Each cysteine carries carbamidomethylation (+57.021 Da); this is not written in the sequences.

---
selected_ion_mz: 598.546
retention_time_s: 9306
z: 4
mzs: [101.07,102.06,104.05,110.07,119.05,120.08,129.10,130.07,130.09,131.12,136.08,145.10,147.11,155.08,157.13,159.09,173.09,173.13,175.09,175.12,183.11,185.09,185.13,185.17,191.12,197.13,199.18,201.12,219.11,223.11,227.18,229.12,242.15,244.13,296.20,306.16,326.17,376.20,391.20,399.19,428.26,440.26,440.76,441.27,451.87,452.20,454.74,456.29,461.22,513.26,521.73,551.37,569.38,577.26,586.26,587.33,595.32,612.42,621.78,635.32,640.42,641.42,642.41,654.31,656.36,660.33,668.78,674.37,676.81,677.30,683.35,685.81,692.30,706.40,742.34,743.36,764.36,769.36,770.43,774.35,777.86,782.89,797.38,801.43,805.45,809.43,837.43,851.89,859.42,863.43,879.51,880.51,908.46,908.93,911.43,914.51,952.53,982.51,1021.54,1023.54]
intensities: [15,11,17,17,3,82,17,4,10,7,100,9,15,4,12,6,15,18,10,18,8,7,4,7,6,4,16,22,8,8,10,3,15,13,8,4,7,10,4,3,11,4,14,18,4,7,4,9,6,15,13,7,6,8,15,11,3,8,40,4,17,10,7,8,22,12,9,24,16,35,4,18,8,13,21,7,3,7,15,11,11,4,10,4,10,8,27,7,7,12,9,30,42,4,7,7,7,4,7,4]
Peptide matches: {"RVSIMSYALQAEMNHFHSNR": "confident"}
Formula: C102H159N33O30S2
Theoretical neutral mass: 2390.1372 Da
Intensity explained: 58%
Cleavages seen: 15 of 19
Taxon: Homo sapiens
Peak annotations:
101.07: immonium Q
102.06: immonium E
104.05: immonium M
110.07: immonium H
120.08: immonium F
136.08: immonium Y
157.13: internal AL-CO
173.13: internal SI-CO
175.12: y1
183.11: internal SI-H2O
185.13: internal AL
201.12: internal SI
242.15: internal LQ
376.20: y3
399.19: y6²⁺
454.74: b8²⁺
456.29: b4
513.26: y4
521.73: y8²⁺
577.26: y9-H2O²⁺
586.26: y9²⁺
587.33: b5
621.78: y10²⁺
656.36: b6-H2O
660.33: y5
674.37: b6
676.81: y11-H2O²⁺
677.30: y11-NH3²⁺
685.81: y11²⁺
742.34: y12²⁺
769.36: y13-NH3²⁺
777.86: y13²⁺
797.38: y6
837.43: b7
908.46: b8
911.43: y7
1021.54: b9

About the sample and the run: The sample under study is from Homo sapiens. Sample details: material: cell line; clinical group: cervical cancer; strain: ME180C13. The protein sample was treated with trypsin for digestion. For these spectra the fragmentation method was HCD.